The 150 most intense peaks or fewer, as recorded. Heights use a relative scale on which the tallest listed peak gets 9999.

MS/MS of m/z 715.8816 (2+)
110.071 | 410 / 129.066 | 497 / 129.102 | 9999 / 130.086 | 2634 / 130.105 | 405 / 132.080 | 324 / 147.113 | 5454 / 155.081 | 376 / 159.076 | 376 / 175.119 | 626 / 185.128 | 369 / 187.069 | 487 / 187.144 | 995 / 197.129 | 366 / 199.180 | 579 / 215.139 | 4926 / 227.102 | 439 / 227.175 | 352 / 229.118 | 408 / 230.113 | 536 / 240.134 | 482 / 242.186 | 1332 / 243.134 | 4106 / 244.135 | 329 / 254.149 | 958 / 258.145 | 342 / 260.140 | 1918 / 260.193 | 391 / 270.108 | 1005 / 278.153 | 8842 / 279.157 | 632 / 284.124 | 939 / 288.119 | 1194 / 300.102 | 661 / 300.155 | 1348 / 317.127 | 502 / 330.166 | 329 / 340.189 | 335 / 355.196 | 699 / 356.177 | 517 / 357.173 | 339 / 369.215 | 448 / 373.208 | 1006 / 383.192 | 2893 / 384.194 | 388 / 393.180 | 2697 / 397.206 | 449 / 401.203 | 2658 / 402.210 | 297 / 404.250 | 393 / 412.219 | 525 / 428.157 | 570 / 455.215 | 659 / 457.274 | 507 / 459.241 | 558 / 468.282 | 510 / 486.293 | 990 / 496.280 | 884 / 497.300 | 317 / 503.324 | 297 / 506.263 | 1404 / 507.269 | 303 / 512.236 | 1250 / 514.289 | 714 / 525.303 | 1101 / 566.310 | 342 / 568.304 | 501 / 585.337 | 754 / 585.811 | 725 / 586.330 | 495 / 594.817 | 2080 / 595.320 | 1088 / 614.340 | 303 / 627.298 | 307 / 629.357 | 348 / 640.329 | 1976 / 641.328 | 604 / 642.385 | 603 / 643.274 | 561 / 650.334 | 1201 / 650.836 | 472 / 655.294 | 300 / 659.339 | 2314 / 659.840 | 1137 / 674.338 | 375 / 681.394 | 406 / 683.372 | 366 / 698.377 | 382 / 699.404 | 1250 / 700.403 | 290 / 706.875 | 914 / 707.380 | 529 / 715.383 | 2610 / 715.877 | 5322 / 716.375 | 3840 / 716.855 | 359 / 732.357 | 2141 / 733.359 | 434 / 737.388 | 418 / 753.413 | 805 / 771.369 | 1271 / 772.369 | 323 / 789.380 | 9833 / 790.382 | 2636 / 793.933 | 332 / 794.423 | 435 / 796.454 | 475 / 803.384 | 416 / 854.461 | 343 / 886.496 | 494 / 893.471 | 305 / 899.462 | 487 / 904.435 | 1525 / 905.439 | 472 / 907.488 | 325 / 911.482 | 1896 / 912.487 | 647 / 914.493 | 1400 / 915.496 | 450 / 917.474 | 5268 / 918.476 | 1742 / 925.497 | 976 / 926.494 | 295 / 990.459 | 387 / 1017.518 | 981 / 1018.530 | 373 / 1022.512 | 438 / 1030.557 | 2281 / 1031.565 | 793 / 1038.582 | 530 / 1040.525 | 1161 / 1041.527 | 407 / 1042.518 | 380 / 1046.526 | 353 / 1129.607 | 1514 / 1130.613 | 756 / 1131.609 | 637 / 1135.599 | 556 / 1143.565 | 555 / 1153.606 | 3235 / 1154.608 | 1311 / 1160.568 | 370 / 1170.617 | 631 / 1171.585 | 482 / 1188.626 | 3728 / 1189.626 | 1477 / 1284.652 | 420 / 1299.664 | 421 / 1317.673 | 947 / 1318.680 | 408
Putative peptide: IEGTLKGPEIDMK
Estimated confidence: near certain, 99%
Modified residues: none | Share of listed intensity explained: 74% | Bond coverage: 12 of 12 | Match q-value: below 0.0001 | Protein match: AHNAK nucleoprotein (Ahnak, E9Q616) | Protein positions: 4652-4664 | Taxon: Mus musculus | Order not shown by the fragments: none
Peak assignments: 129.10 [y1-H2O], 130.09 [y1-NH3], 130.11 [y1-H2O iso1], 147.11 [y1], 155.08 [int. GP], 159.08 [int. GT], 215.14 [a2], 227.10 [int. PE], 229.12 [int. ID], 242.19 [int. LK], 243.13 [b2], 244.14 [b2 iso1], 260.14 [y2-H2O], 270.11 [int. EGT-H2O], 278.15 [y2], 279.16 [y2 iso1], 284.12 [int. GPE], 288.12 [int. EGT], 300.16 [b3], 340.19 [int. PEI], 373.21 [a4], 383.19 [b4-H2O], 384.19 [b4-H2O iso1], 393.18 [y3], 397.21 [int. GPEI], 401.20 [b4], 402.21 [b4 iso1], 412.22 [int. KGPE], 455.22 [int. PEID], 459.24 [y8++], 486.29 [a5], 496.28 [b5-H2O], 506.26 [y4], 507.27 [y4 iso1], 514.29 [b5], 566.31 [y10++], 568.30 [b11-H2O++], 585.81 [y11-H2O++], 594.82 [y11++], 595.32 [y11++ iso1], 642.39 [b6], 650.33 [y12-H2O++], 650.84 [y12-H2O++ iso1], 659.34 [y12++], 659.84 [y12++ iso1], 681.39 [b7-H2O], 699.40 [b7], 700.40 [b7 iso1], 706.88 [parent-H2O++], 707.38 [parent-H2O++ iso1], 715.88 [parent++], 716.38 [parent++ iso1], 732.36 [y6], 733.36 [y6 iso1], 771.37 [y7-H2O], 772.37 [y7-H2O iso1], 789.38 [y7], 790.38 [y7 iso1], 796.45 [b8], 899.46 [y8-H2O], 907.49 [b9-H2O], 917.47 [y8], 918.48 [y8 iso1], 925.50 [b9], 926.49 [b9 iso1], 1030.56 [y9], 1031.57 [y9 iso1], 1038.58 [b10], 1135.60 [b11-H2O], 1153.61 [b11], 1154.61 [b11 iso1], 1170.62 [y11-H2O], 1188.63 [y11], 1189.63 [y11 iso1], 1284.65 [b12], 1299.66 [y12-H2O], 1317.67 [y12], 1318.68 [y12 iso1]

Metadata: The sample derives from Mus musculus. The study asks how changes in global protein synthesis rates alter protein degradation and dilution rates in mammalian cells. It combines live-cell imaging and modelling with label-free proteomics of mouse fibroblasts (NIH/3T3) and mouse embryonic stem cells (CGR8) treated with cycloheximide or DMSO vehicle. For digestion, trypsin was used. Instrument used: Orbitrap Exploris 480. Fragmentation used: HCD.